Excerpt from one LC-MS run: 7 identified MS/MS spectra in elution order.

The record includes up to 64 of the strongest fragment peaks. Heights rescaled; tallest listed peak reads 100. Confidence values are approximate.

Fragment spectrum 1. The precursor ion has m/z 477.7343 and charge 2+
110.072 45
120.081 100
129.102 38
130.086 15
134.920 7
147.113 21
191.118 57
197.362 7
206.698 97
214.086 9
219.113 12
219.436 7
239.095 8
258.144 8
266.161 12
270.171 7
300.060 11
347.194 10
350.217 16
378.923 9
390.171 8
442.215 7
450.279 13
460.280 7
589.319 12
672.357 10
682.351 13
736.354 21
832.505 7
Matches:
  AFM[Oxidation]EIAEK	confident
Molecular formula: C42H67N9O14S
Monoisotopic mass: 953.4528 Da
Precursor error: +1.3 ppm
Protein's organism: Pyrococcus furiosus
Order taken from the database: A6-E7
Peaks accounted for:
110.072 45 unassigned
120.081 100 imm(F)
129.102 38 y1-H2O
130.086 15 y1-NH3
134.920 7 unassigned
147.113 21 y1
191.118 57 a2
197.362 7 unassigned
206.698 97 unassigned
214.086 9 unassigned
219.113 12 b2
219.436 7 unassigned
239.095 8 unassigned
258.144 8 y2-H2O
266.161 12 unassigned
270.171 7 unassigned
300.060 11 unassigned
347.194 10 y3
350.217 16 unassigned
378.923 9 unassigned
390.171 8 M[Oxidation]EI internal
442.215 7 y7++
450.279 13 unassigned
460.280 7 y4
589.319 12 y5
672.357 10 y6-CH4SO
682.351 13 unassigned
736.354 21 y6
832.505 7 unassigned

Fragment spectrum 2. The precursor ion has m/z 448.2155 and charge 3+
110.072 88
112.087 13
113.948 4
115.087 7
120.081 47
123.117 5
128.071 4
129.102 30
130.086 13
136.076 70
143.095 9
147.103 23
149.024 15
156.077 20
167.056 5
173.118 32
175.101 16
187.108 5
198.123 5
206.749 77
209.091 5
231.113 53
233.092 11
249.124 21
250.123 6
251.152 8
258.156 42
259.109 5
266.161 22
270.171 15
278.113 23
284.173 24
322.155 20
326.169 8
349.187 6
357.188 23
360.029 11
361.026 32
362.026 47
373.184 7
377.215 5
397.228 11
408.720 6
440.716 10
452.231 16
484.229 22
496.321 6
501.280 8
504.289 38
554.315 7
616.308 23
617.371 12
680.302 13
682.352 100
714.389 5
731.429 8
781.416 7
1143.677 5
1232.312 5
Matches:
  EFVSSIDKDM[Oxidation]R	probable
Molecular formula: C56H91N15O21S
Monoisotopic mass: 1341.6235 Da
Precursor error: +0.9 ppm
Protein's organism: Pyrococcus furiosus
Order taken from the database: E1-V3, S5-I6, D7-D9, M10-R11
Peaks accounted for:
110.072 88 unassigned
112.087 13 imm(R-NH3)
113.948 4 unassigned
115.087 7 unassigned
120.081 47 imm(F)
123.117 5 unassigned
128.071 4 unassigned
129.102 30 unassigned
130.086 13 unassigned
136.076 70 unassigned
143.095 9 unassigned
147.103 23 unassigned
149.024 15 unassigned
156.077 20 unassigned
167.056 5 unassigned
173.118 32 unassigned
175.101 16 unassigned
187.108 5 unassigned
198.123 5 unassigned
206.749 77 unassigned
209.091 5 unassigned
231.113 53 unassigned
233.092 11 unassigned
249.124 21 a2
250.123 6 unassigned
251.152 8 unassigned
258.156 42 y2-CH4SO
259.109 5 b2-H2O
266.161 22 unassigned
270.171 15 unassigned
278.113 23 unassigned
284.173 24 unassigned
322.155 20 y2
326.169 8 unassigned
349.187 6 unassigned
357.188 23 unassigned
360.029 11 unassigned
361.026 32 unassigned
362.026 47 unassigned
373.184 7 y3-CH4SO
377.215 5 unassigned
397.228 11 unassigned
408.720 6 unassigned
440.716 10 y7++
452.231 16 y8-CH4SO++
484.229 22 y8++
496.321 6 unassigned
501.280 8 y4-CH4SO
504.289 38 unassigned
554.315 7 unassigned
616.308 23 y5-CH4SO
617.371 12 unassigned
680.302 13 y5
682.352 100 unassigned
714.389 5 unassigned
731.429 8 unassigned
781.416 7 unassigned
1143.677 5 unassigned
1232.312 5 unassigned

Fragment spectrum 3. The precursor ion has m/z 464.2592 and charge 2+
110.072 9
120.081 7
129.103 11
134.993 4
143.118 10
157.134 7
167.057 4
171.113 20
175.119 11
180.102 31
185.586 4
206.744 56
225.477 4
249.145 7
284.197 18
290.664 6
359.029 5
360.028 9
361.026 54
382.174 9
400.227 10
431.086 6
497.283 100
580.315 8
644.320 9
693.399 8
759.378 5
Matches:
  VAIM[Oxidation]PPGAR	confident
Molecular formula: C40H70N12O11S
Monoisotopic mass: 926.5008 Da
Precursor error: +3.3 ppm
Protein's organism: Pyrococcus furiosus
Order taken from the database: V1-A2, P6-A8
Peaks accounted for:
110.072 9 unassigned
120.081 7 unassigned
129.103 11 unassigned
134.993 4 unassigned
143.118 10 a2
157.134 7 unassigned
167.057 4 unassigned
171.113 20 b2
175.119 11 y1
180.102 31 unassigned
185.586 4 unassigned
206.744 56 unassigned
225.477 4 unassigned
249.145 7 y5++
284.197 18 b3
290.664 6 unassigned
359.029 5 unassigned
360.028 9 unassigned
361.026 54 unassigned
382.174 9 unassigned
400.227 10 y4
431.086 6 unassigned
497.283 100 y5
580.315 8 unassigned
644.320 9 y6
693.399 8 unassigned
759.378 5 unassigned

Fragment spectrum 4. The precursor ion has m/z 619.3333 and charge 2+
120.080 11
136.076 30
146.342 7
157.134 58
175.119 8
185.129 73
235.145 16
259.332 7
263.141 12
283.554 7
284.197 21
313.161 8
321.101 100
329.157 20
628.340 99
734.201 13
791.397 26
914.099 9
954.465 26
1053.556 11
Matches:
  AIVYYPAEVGR	confident
Molecular formula: C58H88N14O16
Monoisotopic mass: 1236.6503 Da
Precursor error: +1.4 ppm
Protein's organism: Pyrococcus furiosus
Order taken from the database: A1-I2, P6-G10
Peaks accounted for:
120.080 11 unassigned
136.076 30 imm(Y)
146.342 7 unassigned
157.134 58 a2
175.119 8 y1
185.129 73 b2
235.145 16 VY-CO internal
259.332 7 unassigned
263.141 12 VY internal
283.554 7 unassigned
284.197 21 b3
313.161 8 unassigned
321.101 100 unassigned
329.157 20 unassigned
628.340 99 y6
734.201 13 unassigned
791.397 26 y7
914.099 9 unassigned
954.465 26 y8
1053.556 11 unassigned

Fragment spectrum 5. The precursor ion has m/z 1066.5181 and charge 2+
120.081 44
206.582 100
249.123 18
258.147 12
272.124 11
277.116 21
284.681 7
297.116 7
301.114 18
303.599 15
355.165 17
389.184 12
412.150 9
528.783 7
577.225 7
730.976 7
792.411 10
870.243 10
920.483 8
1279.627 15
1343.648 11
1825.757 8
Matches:
  FEQGDVIYM[Oxidation]LQSTTNIEK	probable
Molecular formula: C93H146N22O33S
Monoisotopic mass: 2131.0143 Da
Precursor error: +3.4 ppm
Order taken from the database: F1-E2, Q3-D5, V6-I7, Y8-Q11, S12-K18
Peaks accounted for:
120.081 44 imm(F)
206.582 100 unassigned
249.123 18 a2
258.147 12 y2-H2O
272.124 11 GDV internal
277.116 21 b2
284.681 7 unassigned
297.116 7 unassigned
301.114 18 QGD internal
303.599 15 unassigned
355.165 17 unassigned
389.184 12 M[Oxidation]LQ internal
412.150 9 unassigned
528.783 7 unassigned
577.225 7 b5
730.976 7 unassigned
792.411 10 y7
870.243 10 unassigned
920.483 8 unassigned
1279.627 15 unassigned
1343.648 11 y11
1825.757 8 unassigned

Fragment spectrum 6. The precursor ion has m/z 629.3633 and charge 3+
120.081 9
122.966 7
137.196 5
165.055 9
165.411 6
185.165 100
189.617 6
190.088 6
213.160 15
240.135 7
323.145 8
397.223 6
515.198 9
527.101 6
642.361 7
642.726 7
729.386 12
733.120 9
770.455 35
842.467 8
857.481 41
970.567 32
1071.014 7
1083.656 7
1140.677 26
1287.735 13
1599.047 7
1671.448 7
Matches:
  VIGSIEFGILSPQEIRK	probable
Molecular formula: C86H144N22O25
Monoisotopic mass: 1885.0673 Da
Precursor error: +0.4 ppm
Order taken from the database: V1-I2, G3-E6, P12-K17
Peaks accounted for:
120.081 9 imm(F)
122.966 7 unassigned
137.196 5 unassigned
165.055 9 unassigned
165.411 6 unassigned
185.165 100 a2
189.617 6 unassigned
190.088 6 unassigned
213.160 15 b2
240.135 7 unassigned
323.145 8 unassigned
397.223 6 unassigned
515.198 9 unassigned
527.101 6 unassigned
642.361 7 unassigned
642.726 7 unassigned
729.386 12 unassigned
733.120 9 unassigned
770.455 35 y6
842.467 8 unassigned
857.481 41 y7
970.567 32 y8
1071.014 7 unassigned
1083.656 7 y9
1140.677 26 y10
1287.735 13 y11
1599.047 7 unassigned
1671.448 7 unassigned

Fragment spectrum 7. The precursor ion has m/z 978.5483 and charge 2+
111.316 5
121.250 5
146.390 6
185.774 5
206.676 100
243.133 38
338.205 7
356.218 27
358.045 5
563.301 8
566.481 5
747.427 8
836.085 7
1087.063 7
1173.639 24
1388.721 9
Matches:
  ELIIVTNPEISAITDSLK	probable
Molecular formula: C87H150N20O30
Monoisotopic mass: 1955.0827 Da
Precursor error: -0.3 ppm
Order taken from the database: E1-L2, I4-V5, T6-N7, P8-S11, A12-I13, T14-K18
Peaks accounted for:
111.316 5 unassigned
121.250 5 unassigned
146.390 6 unassigned
185.774 5 unassigned
206.676 100 unassigned
243.133 38 b2
338.205 7 b3-H2O
356.218 27 b3
358.045 5 unassigned
563.301 8 y5
566.481 5 unassigned
747.427 8 y7
836.085 7 unassigned
1087.063 7 unassigned
1173.639 24 y11
1388.721 9 y13

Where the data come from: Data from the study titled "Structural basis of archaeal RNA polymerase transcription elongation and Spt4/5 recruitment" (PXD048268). Source organism: Pyrococcus furiosus. Structure-function study of archaeal RNA polymerase and Spt4/5 in Pyrococcus furiosus. Affinity purification-mass spectrometry compared His-tagged RNA polymerase (rpoD-tagged strain) pulldowns with a His-tag-only control strain to identify interacting proteins, four replicates each. Experimental condition: strain: HisOnly; material: His-tag affinity eluate from cell lysate; genotype: plasmid expressing 6xHis-tag only; treatment: pulldown bait: His-tag only (control); time: 12 hours growth; medium: half-strength SME with yeast extract, peptone, pyruvate; setting: 95 °C, anaerobic. Digestion of the proteins employed trypsin. Acquisition was done on Q Exactive HF.